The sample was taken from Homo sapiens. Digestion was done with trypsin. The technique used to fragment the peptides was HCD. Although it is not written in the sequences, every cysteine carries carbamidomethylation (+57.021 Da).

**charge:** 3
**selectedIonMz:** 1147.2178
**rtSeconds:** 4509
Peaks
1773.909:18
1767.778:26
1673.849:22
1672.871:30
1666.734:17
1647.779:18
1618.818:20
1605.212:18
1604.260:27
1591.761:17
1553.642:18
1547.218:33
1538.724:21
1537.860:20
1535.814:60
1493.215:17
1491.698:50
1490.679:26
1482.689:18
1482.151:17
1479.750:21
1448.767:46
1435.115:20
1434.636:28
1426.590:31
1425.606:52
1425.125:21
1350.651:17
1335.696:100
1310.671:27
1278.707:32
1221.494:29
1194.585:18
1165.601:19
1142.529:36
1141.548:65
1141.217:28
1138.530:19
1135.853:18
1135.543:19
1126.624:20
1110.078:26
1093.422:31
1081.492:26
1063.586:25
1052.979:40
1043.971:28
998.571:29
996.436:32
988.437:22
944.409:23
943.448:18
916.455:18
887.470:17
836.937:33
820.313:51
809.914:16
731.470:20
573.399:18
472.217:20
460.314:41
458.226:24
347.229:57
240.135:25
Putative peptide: KEAESCDCLQGFQLTHSLGGGTGSGMGTLLLSK, about even, 50%; or KEAESCDCLQGFQLTHSLGGGTGSGMGTLLISK, about even, 50%
The sequence fits with Ile and with Leu.
Fragment ions, assuming the first:
- 347.229: y3
- 460.314: y4
- 573.399: y5
- 731.470: y7
- 1063.586: y11
- 1335.696: y15
- 1448.767: y16
- 1535.814: y17
- 1672.871: y18
- 836.937: y18++
- 1773.909: y19
- 887.470: y19++
- 1110.078: y23++
- 1310.671: y26++
- 1491.698: y29++
- 1591.761: y31++
- 458.226: b4
- 820.313: b7
- 1093.422: b9
- 1221.494: b10
- 1425.606: b12
- 1553.642: b13
- 1666.734: b14
- 1767.778: b15
- 996.436: b17++
- 1052.979: b18++
- 1081.492: b19++
- 1490.679: b29++
- 1547.218: b30++
- 1165.601: y24-NH3++
- 1482.689: y29-H2O++
- 1647.779: y32-NH3++
- 240.135: b2-H2O
- 944.409: b16-NH3++
- 1043.971: b18-H2O++
- 1425.125: b28-H2O++
- 1482.151: b29-NH3++
- 1538.724: b30-NH3++
- 1141.217: precursor-H2O+++
- 1141.548: precursor-NH3+++